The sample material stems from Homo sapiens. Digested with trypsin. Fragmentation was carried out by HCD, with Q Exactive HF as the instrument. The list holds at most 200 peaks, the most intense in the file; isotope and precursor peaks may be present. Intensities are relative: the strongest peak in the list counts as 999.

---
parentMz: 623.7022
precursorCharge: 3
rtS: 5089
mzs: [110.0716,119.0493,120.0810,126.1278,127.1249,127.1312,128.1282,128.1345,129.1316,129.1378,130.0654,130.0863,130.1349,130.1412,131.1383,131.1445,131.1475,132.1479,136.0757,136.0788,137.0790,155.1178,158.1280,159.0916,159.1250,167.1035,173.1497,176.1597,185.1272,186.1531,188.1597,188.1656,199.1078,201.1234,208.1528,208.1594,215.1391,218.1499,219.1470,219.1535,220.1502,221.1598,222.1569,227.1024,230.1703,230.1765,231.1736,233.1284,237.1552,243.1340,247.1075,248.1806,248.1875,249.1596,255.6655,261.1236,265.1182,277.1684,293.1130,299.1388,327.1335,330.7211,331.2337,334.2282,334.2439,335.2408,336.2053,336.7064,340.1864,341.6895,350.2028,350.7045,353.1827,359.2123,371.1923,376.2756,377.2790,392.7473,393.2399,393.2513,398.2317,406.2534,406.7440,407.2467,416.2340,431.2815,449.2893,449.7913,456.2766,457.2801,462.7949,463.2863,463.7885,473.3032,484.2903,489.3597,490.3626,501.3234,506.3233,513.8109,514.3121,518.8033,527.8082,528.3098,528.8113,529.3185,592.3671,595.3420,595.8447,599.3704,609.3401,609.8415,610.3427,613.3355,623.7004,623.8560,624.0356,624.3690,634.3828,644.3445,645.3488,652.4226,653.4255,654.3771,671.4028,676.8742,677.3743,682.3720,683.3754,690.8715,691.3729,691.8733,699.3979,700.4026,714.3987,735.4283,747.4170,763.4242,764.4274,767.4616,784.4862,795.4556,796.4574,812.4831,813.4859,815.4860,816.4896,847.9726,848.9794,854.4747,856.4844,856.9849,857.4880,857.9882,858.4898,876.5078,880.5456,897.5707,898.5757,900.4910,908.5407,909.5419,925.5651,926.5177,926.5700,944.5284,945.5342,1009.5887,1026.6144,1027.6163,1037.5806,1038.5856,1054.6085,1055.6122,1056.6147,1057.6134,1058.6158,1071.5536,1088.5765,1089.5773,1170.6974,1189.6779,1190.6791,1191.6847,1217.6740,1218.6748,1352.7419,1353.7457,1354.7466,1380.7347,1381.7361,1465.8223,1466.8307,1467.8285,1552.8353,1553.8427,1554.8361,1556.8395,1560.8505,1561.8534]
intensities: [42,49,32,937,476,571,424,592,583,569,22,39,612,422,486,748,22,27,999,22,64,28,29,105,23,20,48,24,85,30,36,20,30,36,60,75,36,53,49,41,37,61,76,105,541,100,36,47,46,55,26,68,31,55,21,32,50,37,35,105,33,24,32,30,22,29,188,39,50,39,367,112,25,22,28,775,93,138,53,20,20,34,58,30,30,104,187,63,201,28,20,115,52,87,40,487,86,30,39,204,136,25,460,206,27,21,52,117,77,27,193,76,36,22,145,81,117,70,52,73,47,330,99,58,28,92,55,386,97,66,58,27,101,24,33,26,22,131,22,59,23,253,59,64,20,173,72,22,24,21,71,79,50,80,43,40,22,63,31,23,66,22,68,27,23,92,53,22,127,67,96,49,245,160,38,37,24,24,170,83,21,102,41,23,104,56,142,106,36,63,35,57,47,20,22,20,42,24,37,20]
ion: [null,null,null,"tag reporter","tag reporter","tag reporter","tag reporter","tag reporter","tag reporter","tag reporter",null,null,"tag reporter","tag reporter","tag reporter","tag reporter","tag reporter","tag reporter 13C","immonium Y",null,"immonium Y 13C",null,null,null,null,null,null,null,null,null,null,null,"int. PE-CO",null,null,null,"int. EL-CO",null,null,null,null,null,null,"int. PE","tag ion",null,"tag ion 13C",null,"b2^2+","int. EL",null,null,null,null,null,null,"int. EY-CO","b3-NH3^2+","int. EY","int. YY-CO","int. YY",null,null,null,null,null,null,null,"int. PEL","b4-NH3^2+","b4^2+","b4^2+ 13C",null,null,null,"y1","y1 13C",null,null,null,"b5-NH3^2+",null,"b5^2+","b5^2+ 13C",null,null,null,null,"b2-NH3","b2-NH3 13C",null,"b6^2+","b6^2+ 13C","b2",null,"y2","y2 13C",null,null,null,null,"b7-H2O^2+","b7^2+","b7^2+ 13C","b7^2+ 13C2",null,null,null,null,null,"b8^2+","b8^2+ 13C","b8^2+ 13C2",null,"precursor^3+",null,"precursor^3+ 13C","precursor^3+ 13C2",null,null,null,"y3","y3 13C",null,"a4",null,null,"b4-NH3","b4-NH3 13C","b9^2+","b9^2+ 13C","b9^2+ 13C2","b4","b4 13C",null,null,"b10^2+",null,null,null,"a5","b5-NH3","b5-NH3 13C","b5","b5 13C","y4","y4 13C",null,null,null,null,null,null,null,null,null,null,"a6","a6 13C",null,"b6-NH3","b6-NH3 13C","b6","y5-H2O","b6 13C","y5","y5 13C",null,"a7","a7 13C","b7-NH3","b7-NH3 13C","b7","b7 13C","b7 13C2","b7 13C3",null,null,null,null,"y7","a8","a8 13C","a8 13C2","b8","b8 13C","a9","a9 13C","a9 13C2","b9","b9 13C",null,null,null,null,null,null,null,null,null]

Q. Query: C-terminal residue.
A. Lysine, symbol K.

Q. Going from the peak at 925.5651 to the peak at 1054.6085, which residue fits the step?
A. Observed 129.0434, residue mass 129.0426, matched to glutamate (E).

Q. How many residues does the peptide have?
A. A total of 11 residues.

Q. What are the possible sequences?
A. [TMT6plex]-SRPELLEYYIK[TMT6plex] (firm)

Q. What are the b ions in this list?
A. b2, b4, b5, b6, b7, b8, b9 and b10.

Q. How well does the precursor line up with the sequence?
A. theoretical_mz=623.7011; error=+1.8 ppm.

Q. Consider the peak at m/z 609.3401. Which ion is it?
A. The peak at m/z 609.3401 is assigned to b8^2+, which represents the first 8 residues (SRPELLEY), charge 2+.

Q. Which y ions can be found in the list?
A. y1, y2, y3, y4, y5 and y7.